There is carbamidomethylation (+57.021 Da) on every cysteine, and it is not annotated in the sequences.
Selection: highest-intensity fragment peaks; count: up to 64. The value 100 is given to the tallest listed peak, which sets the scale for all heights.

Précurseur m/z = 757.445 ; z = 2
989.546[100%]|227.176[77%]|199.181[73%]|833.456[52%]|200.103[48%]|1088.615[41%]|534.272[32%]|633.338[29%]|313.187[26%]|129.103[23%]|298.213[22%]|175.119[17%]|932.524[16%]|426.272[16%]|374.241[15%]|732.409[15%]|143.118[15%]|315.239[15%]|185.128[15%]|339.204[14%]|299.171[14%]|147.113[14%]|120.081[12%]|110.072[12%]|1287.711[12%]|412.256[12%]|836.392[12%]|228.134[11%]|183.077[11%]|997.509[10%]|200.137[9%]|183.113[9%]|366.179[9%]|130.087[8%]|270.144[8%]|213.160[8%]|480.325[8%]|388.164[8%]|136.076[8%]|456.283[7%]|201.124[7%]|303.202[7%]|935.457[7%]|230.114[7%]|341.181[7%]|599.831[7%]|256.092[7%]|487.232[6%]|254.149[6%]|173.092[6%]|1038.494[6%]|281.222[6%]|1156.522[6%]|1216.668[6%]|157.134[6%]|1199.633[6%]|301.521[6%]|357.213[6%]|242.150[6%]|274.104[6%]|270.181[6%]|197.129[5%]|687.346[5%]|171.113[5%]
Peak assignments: 129.103 is y1-H2O, 130.087 is y1-NH3, 147.113 is y1, 157.134 is int(LA-CO), 183.113 is int(VT-H2O), 185.128 is int(LA), 199.181 is a2, 200.103 is int(AQ), 200.137 is int(QV-CO), 201.124 is int(VT), 227.176 is b2, 228.134 is int(QV), 298.213 is b3, 299.171 is int(AQV), 303.202 is y3, 313.187 is int(LAQ), 357.213 is y4-NH3, 374.241 is y4, 388.164 is int(VCAG), 412.256 is int(LAQV), 426.272 is b4, 534.272 is y5, 599.831 is y12-H2O^2, 633.338 is y6, 732.409 is y7, 833.456 is y8, 932.524 is y9, 989.546 is y10, 1088.615 is y11, 1216.668 is y12, 1287.711 is y13
Peptide candidates:
- LLAQVGVTVVCAGVK [0.99]
Mods: only the fixed ones
Formula: C67H120N18O19S
Explained intensity: 73%
Bonds covered: 12 of 14
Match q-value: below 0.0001
Neutral mass: 1512.875 Da
Order not fixed by the main ion series: G13-V14

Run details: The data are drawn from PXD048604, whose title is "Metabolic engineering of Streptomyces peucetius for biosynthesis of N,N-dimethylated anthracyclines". Biological source: Streptomyces peucetius subsp. caesius. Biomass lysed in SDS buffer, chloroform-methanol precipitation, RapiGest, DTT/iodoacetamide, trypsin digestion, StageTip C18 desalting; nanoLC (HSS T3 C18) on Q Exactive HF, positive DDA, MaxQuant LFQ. Protein cleavage by trypsin. Peptides were fragmented with HCD and the spectra were recorded on Q Exactive HF.